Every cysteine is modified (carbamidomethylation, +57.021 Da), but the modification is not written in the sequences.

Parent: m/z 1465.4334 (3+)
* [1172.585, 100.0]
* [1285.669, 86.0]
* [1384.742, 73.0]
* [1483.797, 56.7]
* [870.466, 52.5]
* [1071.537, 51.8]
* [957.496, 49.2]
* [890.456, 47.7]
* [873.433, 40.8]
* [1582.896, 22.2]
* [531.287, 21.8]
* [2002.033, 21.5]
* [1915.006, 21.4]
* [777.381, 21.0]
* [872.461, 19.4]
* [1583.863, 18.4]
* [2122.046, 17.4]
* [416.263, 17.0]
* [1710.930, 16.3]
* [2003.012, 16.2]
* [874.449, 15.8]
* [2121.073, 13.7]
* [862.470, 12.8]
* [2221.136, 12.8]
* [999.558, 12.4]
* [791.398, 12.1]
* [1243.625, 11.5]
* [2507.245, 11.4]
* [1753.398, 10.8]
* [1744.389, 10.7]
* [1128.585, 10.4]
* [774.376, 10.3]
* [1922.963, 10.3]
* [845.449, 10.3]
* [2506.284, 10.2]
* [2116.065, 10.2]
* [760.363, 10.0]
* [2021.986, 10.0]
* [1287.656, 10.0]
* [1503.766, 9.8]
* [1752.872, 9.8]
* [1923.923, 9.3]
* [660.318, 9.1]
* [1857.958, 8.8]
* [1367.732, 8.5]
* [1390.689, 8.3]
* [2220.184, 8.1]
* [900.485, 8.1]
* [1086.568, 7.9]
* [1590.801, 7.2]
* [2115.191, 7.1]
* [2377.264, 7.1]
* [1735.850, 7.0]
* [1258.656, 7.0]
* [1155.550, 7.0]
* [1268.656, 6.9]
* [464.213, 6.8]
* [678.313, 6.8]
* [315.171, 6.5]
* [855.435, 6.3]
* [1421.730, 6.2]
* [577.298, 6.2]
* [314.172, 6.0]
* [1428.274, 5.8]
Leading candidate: LAELNSYVPVTAYTGPLVEDFLSGFQVVVLTNSPLEDQLR [99%]
Precursor error: +1.1 ppm; Bond coverage: 22 of 39; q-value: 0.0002; Taxon: Cricetulus griseus
Matched peaks: 314.172 b3 | 416.263 y3 | 464.213 int(NSYV) | 531.287 y4 | 660.318 y5 | 774.376 b7-NH3 | 791.398 b7 | 870.466 y7 | 872.461 b8-H2O | 873.433 b8-NH3 | 890.456 b8 | 957.496 y8 | 1071.537 y9 | 1086.568 b10 | 1155.550 y10-NH3 | 1172.585 y10 | 1258.656 b12 | 1268.656 y11-NH3 | 1285.669 y11 | 1367.732 y12-NH3 | 1384.742 y12 | 1421.730 b13 | 1483.797 y13 | 1582.896 y14 | 1710.930 y15 | 1744.389 y32-NH3²⁺ | 1915.006 y17 | 2002.033 y18 | 2116.065 b20-NH3 | 2377.264 y21 | 2506.284 y22

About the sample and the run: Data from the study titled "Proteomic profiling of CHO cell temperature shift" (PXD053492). Taxon: Cricetulus griseus. The sample: strain: CHO-K1 (monoclonal antibody producing); material: cells; medium: SFM-II; treatment: temperature shift to 31 °C. Enzyme used for proteolysis: trypsin. Fragment spectra were generated by HCD and measured on Orbitrap Eclipse.